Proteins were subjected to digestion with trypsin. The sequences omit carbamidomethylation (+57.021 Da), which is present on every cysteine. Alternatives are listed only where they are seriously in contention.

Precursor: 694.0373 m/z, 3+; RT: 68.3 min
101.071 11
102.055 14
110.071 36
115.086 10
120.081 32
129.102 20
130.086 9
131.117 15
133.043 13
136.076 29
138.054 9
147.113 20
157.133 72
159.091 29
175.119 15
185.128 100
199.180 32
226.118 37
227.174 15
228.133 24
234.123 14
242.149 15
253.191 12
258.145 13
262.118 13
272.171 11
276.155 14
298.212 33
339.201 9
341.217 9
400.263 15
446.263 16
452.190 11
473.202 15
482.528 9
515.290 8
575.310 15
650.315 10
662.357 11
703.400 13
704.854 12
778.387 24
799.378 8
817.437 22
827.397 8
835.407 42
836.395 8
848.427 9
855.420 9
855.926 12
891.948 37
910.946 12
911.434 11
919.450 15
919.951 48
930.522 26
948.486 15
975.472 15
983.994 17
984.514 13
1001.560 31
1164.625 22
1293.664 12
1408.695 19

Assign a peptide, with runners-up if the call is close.
* IAILNFDEYALNKEGIEK, probability 99%

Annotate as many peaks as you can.
b2+ at 185.128, a2+ at 157.133, y14++ at 835.407, y15++ at 891.948, b3+ at 298.212, IL-CO internal at 199.180, F immonium at 120.081, y9+ at 1001.560, Y immonium at 136.076, y8+ at 930.522, LN internal at 228.133, y13++ at 778.387, y10+ at 1164.625, y7+ at 817.437, y1+ at 147.113, y1-H2O+ at 129.102, y12+ at 1408.695, y4+ at 446.263, y16++ at 948.486, IL internal at 227.174, NF-CO internal at 234.123, E immonium at 102.055, y2+ at 276.155, y6+ at 703.400, y2-H2O+ at 258.145, NF internal at 262.118, y12++ at 704.854, y11+ at 1293.664, ILN internal at 341.217, y1-NH3+ at 130.086

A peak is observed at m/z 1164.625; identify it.
The peak at m/z 1164.625 comes from y10+, that is, the last 10 residues (YALNKEGIEK), charge 1+.